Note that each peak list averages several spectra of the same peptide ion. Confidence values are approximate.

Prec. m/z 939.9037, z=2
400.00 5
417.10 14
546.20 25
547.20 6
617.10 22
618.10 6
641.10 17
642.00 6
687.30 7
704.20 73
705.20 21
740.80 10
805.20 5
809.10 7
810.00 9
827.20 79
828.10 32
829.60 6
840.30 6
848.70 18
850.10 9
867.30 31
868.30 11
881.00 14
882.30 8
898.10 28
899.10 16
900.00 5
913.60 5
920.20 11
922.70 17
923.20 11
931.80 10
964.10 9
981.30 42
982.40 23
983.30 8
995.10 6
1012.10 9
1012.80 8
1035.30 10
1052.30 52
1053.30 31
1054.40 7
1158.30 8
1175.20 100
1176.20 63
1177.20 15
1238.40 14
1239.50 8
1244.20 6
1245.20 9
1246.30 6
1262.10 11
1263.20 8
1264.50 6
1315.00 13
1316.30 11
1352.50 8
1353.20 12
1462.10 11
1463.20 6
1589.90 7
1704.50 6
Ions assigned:
417.10	y(3)+ +QNR
546.20	y(4)+ +E
617.10	y(5)+ +A
704.20	y(6)+ +S
867.30	y(7)+ +Y
981.30	y(8)+ +N
1052.30	y(9)+ +A
1238.40	y(10)+ +W
1352.50	y(11)+ +N
740.80	y(12)++ +Q
805.20	y(13)++ +E
848.70	y(14)++ +S
641.10	b(6)+
827.20	b(7)+ +W
898.10	b(8)+ +A
1175.20	b(10)+ +NY
1704.50	b(15)+
400.00	y(3)-NH3+
687.30	y(6)-NH3+
1035.30	y(9)-NH3+
809.10	b(7)-H2O+
995.10	b(9)-NH3+
1158.30	b(10)-NH3+
1316.30	b(12)-NH3+
547.20	y(4)+ isotope
618.10	y(5)+ isotope
642.00	b(6)+ isotope
705.20	y(6)+ isotope
828.10	b(7)+ isotope
868.30	y(7)+ isotope
899.10	b(8)+ isotope
982.40	y(8)+ isotope
1053.30	y(9)+ isotope
1176.20	b(10)+ isotope
1239.50	y(10)+ isotope
Sequence: Q[Gln->pyro-Glu]ASEQNWANYSAEQNR (0.99)
Modifications: cyclisation to pyroglutamate on Q1
Chemical formula: C78H111N25O30
Intensity explained: 76%
Bonds covered: 13 of 15
From protein: Gap junction alpha-1 protein (Gja1, P08050)
Position in protein: 304-319

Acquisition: Sample from Rattus norvegicus. Dissociation method: CID. Fragment tolerance: 0.5 m/z.